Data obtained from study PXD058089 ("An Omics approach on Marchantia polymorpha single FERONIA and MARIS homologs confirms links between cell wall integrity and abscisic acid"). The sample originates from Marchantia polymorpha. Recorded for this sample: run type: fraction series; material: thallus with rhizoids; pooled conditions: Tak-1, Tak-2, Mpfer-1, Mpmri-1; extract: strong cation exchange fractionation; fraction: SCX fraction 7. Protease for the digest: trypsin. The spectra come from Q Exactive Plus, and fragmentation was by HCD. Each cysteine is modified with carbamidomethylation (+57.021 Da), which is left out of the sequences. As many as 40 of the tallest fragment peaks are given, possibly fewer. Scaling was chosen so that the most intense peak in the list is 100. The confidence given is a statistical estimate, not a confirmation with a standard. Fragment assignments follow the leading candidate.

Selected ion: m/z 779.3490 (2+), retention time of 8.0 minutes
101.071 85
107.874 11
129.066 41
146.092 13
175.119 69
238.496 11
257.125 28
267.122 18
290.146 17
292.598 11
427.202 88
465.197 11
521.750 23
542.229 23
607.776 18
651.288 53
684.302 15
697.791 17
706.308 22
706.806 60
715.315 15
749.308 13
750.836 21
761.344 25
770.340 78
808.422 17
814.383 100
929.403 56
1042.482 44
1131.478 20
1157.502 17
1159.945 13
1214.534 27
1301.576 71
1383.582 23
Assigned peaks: 175.119 [y1 +R] | 290.146 [y2 +D] | 427.202 [y3 +H] | 542.229 [y4 +D] | 814.383 [y7 +GSK] | 929.403 [y8 +D] | 1042.482 [y9 +L] | 521.750 [y9 2+] | 1157.502 [y10 +D] | 1214.534 [y11 +G] | 607.776 [y11 2+] | 1301.576 [y12 +S] | 651.288 [y12 2+] | 715.315 [y13 2+ +Q] | 750.836 [y14 2+ +A] | 129.066 [b2 +GA] | 257.125 [b3 +Q] | 1131.478 [b12] | 1383.582 [b14 +HD] | 706.308 [y13-H2O 2+] | 706.806 [y13-NH3 2+] | 101.071 [a2] | 770.340 [precursor-H2O 2+]
Proposed sequence: GAQSGDLDGSKDHDR
Chance of being right: 99%
Molecular formula: C60H96N22O27
Calculated mass: 1556.6815 Da
Bond coverage: 12 of 14
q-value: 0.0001
From protein: BSD domain-containing protein (AXG93_473s1240, A0A176W3N6)
Position in protein: 455-469
Species: Marchantia polymorpha
Measured neutral mass: 1556.683 Da